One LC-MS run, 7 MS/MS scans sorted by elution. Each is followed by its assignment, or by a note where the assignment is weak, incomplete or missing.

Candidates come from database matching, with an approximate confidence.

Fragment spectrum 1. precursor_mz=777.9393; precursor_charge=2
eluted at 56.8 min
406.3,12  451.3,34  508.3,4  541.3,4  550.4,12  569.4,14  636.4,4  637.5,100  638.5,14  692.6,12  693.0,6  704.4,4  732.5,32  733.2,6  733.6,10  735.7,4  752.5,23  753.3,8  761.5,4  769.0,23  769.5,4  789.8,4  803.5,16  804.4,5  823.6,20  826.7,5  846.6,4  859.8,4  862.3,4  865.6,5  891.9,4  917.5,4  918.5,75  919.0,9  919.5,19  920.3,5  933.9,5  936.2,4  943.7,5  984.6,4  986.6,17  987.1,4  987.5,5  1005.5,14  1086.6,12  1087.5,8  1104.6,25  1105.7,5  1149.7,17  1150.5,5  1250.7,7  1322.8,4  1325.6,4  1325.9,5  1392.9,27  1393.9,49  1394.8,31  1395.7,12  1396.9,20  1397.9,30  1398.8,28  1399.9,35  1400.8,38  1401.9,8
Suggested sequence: no confident match

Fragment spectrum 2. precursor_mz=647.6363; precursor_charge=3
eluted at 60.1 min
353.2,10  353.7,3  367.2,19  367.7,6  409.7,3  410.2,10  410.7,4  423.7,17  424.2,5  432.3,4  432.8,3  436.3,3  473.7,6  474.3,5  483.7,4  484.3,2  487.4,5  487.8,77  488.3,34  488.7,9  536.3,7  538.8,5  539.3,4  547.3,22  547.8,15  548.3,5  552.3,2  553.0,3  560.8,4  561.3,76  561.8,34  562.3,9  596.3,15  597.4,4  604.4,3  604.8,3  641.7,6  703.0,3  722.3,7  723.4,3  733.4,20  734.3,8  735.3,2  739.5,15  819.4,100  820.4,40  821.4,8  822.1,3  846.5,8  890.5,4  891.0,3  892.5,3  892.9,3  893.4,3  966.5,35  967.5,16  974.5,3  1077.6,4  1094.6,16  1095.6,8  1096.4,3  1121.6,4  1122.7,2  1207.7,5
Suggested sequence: no confident match

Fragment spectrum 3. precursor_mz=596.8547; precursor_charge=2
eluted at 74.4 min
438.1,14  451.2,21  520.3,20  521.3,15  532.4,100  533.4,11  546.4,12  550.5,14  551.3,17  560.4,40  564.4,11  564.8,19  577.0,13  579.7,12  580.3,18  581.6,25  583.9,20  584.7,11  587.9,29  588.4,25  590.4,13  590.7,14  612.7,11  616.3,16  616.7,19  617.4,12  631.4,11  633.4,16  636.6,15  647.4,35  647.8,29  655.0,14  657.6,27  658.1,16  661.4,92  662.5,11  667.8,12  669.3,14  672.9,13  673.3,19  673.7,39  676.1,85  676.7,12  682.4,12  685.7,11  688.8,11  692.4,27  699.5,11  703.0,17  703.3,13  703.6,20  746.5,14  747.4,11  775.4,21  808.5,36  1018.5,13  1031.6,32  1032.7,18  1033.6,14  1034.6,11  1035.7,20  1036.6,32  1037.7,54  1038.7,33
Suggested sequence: (tmtpro)-QIDFPLR
Estimated confidence: possible, 50%
Could also be: another sequence or form [possible, 50%]
Ion assignments:
532.4,y4
647.4,y5
546.4,b2
661.4,b3
808.5,b4
633.4,a3
587.9,precursor-H2O++
533.4,y4 M+1
662.5,b3 M+1

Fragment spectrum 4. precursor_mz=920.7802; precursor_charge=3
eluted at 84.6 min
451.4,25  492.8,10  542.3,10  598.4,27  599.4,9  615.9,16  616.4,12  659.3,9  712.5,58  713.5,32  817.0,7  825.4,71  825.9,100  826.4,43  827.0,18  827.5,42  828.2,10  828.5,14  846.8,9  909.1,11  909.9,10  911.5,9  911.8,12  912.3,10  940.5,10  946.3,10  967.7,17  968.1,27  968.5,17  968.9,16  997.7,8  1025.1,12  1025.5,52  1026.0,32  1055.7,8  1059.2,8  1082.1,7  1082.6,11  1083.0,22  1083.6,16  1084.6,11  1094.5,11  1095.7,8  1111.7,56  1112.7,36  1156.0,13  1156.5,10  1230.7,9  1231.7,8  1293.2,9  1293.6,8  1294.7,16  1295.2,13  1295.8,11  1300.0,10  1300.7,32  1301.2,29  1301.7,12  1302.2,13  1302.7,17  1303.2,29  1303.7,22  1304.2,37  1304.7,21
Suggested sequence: unassigned

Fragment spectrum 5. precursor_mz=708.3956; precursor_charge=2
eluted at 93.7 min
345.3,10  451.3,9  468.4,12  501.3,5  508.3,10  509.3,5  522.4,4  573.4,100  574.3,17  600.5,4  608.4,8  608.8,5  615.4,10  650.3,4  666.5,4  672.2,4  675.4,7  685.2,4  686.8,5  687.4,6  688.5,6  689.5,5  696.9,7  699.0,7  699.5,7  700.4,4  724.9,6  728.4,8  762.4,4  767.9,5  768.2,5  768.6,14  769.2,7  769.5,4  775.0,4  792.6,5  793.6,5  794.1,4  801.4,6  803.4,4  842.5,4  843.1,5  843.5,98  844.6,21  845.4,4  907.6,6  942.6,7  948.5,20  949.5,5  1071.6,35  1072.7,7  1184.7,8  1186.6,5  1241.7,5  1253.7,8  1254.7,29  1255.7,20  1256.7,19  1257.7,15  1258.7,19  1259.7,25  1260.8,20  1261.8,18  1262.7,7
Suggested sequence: not identified

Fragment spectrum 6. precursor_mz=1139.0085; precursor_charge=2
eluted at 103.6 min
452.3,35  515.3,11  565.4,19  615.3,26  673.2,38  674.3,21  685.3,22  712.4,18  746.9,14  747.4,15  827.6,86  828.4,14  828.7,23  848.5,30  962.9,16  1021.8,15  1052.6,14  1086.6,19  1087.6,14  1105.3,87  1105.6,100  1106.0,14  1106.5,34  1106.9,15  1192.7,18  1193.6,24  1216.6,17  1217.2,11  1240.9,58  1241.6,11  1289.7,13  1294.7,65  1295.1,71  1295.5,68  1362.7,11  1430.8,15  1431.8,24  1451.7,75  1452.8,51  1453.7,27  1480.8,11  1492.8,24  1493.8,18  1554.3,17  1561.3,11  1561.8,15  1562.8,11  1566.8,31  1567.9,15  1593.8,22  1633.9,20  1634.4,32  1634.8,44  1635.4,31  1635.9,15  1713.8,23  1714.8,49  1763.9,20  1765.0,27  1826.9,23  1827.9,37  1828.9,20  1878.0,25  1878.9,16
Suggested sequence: no reliable match

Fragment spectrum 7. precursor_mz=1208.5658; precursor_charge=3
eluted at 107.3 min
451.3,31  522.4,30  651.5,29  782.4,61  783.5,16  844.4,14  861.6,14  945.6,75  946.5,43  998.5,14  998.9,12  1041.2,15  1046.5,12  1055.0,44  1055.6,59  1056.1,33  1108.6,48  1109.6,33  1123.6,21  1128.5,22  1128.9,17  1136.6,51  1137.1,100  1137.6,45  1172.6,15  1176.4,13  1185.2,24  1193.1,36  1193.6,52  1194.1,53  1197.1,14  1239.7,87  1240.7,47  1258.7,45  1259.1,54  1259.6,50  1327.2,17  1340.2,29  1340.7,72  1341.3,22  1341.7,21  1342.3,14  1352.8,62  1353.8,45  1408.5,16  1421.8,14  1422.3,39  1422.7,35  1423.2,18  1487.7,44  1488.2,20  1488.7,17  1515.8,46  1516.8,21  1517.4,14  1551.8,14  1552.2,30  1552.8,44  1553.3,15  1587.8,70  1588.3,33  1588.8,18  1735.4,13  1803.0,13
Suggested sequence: (tmtpro)-TEATHIGGTSSDEMC(cam)NLYIMYYMEAK(tmtpro)
Estimated confidence: confident, 99%
Ion assignments:
451.3,y1
522.4,y2
651.5,y3
782.4,y4
945.6,y5
1108.6,y6
1239.7,y7
1352.8,y8
1515.8,y9
844.4,b5
1172.6,b9
1259.6,b10
861.6,b14++
998.5,b16++
1055.0,b17++
1136.6,b18++
1193.1,b19++
1258.7,b20++
1340.2,b21++
1421.8,b22++
1551.8,b24++
783.5,y4 M+1
946.5,y5 M+1
1109.6,y6 M+1
1240.7,y7 M+1
1353.8,y8 M+1
1516.8,y9 M+1

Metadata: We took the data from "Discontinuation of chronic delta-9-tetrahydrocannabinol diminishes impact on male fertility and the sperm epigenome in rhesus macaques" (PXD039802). The sample was obtained from Macaca mulatta. Seminal fluid proteins digested on S-Trap micro with trypsin, labelled with TMTpro 18-plex in two plexes with pooled references; 2D reversed-phase fractionation (20 fractions), 140-min LC, Orbitrap Fusion SPS-MS3. Digestion: trypsin. The instrument was Orbitrap Fusion. Fragment m/z values are accurate only to about 0.5.